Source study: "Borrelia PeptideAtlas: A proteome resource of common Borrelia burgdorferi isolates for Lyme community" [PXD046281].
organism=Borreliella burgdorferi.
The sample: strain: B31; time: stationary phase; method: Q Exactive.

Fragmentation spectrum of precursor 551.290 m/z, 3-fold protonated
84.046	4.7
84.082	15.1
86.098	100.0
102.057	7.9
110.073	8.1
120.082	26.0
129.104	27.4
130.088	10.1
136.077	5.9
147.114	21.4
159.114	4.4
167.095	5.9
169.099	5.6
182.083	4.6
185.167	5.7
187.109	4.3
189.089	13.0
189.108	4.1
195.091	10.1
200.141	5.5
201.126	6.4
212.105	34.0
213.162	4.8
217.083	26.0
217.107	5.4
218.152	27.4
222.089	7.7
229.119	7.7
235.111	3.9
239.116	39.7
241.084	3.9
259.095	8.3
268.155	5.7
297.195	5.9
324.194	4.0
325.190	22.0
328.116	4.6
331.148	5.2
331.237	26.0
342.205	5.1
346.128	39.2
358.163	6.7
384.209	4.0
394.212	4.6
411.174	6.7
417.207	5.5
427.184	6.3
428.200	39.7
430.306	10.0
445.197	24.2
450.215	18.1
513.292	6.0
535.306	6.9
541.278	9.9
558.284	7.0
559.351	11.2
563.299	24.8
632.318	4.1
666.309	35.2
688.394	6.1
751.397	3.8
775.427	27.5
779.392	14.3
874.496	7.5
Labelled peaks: 147.11 y(1) +K, 218.15 y(2) +A, 331.24 y(3) +L, 430.31 y(4) +V, 559.35 y(5) +E, 688.39 y(6) +E, 775.43 y(7) +S, 874.50 y(8) +V, 129.10 y(1)-18, 130.09 y(1)-17, 200.14 y(2)-18, 201.13 y(2)-17, 324.19 EVL-18 internal, 328.12 SEE-18 internal, 342.21 EVL internal, 346.13 SEE internal, 358.16 EEV internal, 445.20 VSEE internal, 84.05 imm(E-18), 84.08 imm(K-17), 86.10 imm(L/I), 102.06 imm(E), 110.07 imm(H)
Top candidate: [Acetyl]-HPN[Deamidated]IC[Carbamidomethyl]IVSEEVLAK - uncertain; else [Acetyl]-HPNIC[Carbamidomethyl]IVSEEVLAK via the M+1 peak - uncertain
Either deamidation, or the instrument picked a heavier isotope.